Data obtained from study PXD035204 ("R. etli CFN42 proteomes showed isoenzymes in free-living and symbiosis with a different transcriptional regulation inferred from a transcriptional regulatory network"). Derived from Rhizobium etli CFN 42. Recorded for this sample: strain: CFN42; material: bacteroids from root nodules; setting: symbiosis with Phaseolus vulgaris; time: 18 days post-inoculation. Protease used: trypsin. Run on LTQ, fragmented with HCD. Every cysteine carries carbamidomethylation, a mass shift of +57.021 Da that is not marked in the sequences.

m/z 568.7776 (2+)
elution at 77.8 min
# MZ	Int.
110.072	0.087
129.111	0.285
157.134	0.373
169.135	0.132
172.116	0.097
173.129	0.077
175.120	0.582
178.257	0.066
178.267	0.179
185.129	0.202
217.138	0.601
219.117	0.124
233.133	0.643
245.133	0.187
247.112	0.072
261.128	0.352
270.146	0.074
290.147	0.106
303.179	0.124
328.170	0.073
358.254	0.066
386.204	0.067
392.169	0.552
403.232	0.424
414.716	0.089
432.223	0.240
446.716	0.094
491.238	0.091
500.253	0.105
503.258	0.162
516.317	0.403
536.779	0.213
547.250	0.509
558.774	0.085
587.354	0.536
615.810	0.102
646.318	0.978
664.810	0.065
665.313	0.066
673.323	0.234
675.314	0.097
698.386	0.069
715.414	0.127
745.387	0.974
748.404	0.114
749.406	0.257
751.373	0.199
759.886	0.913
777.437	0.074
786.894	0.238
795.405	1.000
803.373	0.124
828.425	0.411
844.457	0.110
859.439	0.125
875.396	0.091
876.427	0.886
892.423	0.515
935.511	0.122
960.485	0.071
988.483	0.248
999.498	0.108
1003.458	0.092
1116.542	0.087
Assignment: MIM[Oxidation]VVDEAGR - 0.95
Modified residues: oxidation on M3; Monoisotopic mass: 1135.5366 Da; Mass error: +3.6 ppm; Intensity explained: 41%; Bond coverage: 8 of 9
Ion assignments: y1 at 175.120; a2 at 217.138; b2 at 245.133; y3 at 303.179; b3-CH4SO at 328.170; b3 at 392.169; y8-CH4SO++ at 414.716; y4 at 432.223; y8++ at 446.716; b4 at 491.238; y9++ at 503.258; prec-CH4SO++ at 536.779; y5 at 547.250; y6 at 646.318; y7 at 745.387; y8-CH4SO at 828.425; y8-NH3 at 875.396; y8 at 892.423; y9-NH3 at 988.483